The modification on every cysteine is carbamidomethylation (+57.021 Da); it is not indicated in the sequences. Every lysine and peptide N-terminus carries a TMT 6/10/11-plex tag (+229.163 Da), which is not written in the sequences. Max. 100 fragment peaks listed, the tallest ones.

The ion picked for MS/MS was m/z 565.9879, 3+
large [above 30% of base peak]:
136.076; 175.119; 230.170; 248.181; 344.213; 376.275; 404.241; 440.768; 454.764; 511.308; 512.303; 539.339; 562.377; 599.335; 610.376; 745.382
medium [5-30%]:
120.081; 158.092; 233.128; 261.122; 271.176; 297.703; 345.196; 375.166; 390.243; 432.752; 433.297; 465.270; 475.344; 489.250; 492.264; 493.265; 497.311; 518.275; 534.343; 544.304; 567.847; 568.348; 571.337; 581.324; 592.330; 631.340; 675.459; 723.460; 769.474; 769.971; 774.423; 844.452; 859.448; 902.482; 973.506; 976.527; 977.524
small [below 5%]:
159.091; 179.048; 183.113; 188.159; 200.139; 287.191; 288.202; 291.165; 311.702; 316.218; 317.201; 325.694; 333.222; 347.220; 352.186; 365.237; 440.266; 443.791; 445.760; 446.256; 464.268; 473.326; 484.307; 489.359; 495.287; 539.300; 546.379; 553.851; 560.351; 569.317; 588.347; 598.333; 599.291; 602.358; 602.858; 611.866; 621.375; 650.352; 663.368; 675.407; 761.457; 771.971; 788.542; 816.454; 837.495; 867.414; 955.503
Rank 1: NPASPYNLAYK (0.99)
PTMs: only the fixed ones
Elemental formula: C73[13C]8H124N16[15N]2O21
Intensity explained: 39%
From protein: Renin receptor (ATP6AP2, O75787)
Protein's organism: Homo sapiens
Neutral mass: 1694.942 Da
Residues the ladder does not order: P2-A3, P5-Y6
Peak labels: {"376.28": "y1", "539.34": "y2", "610.38": "y3", "723.46": "y4", "837.50": "y5", "344.21": "b1", "512.30": "b3", "599.34": "b4", "859.45": "b6", "581.32": "b4-H2O", "316.22": "a1", "484.31": "a3", "571.34": "a4", "375.17": "internal PYN", "136.08": "imm. Y", "230.17": "whole tag"}
Probably co-isolated: GAWSNVLR, charge 2, m/z 566.33; its peaks: y1 175.12, y2 288.20, b3 544.30, y5 588.35, b4 631.34, b5 745.38, y6 774.42, b6 844.45

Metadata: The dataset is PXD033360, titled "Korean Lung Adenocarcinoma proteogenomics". Organism(s): Homo sapiens. The sample: material: lung tissue; clinical group: never-smoker lung adenocarcinoma without EGFR or ALK alteration; extract: tryptic peptides, high-pH reversed-phase fraction, global proteome; fraction: 12. The proteins were cleaved with trypsin. For these measurements the instrument was Q Exactive and fragmentation was done by HCD.